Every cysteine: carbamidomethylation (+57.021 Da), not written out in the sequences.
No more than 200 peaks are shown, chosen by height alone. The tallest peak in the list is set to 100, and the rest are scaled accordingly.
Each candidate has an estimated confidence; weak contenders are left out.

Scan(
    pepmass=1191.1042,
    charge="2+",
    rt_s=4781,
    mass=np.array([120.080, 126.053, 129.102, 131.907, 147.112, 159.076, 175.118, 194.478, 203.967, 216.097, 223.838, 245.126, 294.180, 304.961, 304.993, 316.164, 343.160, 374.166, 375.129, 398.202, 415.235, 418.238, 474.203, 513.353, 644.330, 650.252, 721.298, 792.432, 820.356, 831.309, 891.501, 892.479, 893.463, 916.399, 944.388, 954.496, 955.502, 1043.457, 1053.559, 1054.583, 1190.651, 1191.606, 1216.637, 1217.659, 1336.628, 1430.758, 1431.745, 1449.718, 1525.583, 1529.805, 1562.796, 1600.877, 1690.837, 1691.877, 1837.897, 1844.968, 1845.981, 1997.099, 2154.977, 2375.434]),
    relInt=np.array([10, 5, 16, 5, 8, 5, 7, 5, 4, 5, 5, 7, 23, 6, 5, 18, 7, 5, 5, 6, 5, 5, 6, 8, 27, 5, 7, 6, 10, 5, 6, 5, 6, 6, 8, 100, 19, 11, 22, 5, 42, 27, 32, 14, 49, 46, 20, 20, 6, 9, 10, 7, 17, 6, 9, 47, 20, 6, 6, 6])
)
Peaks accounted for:
y(1) +R: 175.118
y(4) +GSV: 418.238
y(6) +PE: 644.330
y(9) +PNV: 954.496
y(10) +V: 1053.559
y(11) +Y: 1216.637
y(13) +TL: 1430.758
y(14) +V: 1529.805
y(15) +A: 1600.877
y(17) +PF: 1844.968
b(2) +AS: 159.076
b(4) +SQ: 374.166
y(15)-17^2: 792.432
SQ internal: 216.097
PF internal: 245.126
PFA internal: 316.164
PFAV internal: 415.235
F immonium: 120.080
y(9) 13C: 955.502
y(17) 13C: 1845.981
Rank 1: ASSQYPFAVTLYVPNVPEGSVR
Confidence in the match: 99%
Close rivals: none close
Molecular formula: C109H165N27O33
Monoisotopic mass: 2380.2063 Da
Share of listed intensity explained: 48%
Cleavages seen: 12 of 21
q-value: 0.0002
From protein: Rab GTPase-activating protein 1-like (Rabgap1l, A6H6A9)
Organism: Mus musculus
Order not fixed by the main ion series: A1-S2, S3-Q4, P6-F7, T10-L11, P14-V16, P17-E18, G19-V21

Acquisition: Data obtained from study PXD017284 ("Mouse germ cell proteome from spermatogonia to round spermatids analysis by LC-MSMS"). The biological source of the sample is Mus musculus. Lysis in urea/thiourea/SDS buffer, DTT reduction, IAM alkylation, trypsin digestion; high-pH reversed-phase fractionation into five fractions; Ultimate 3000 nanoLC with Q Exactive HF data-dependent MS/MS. Experimental condition: material: male germ cells; fraction: fraction 5. The protease used was trypsin. Fragmentation: HCD; instrument: Q Exactive HF.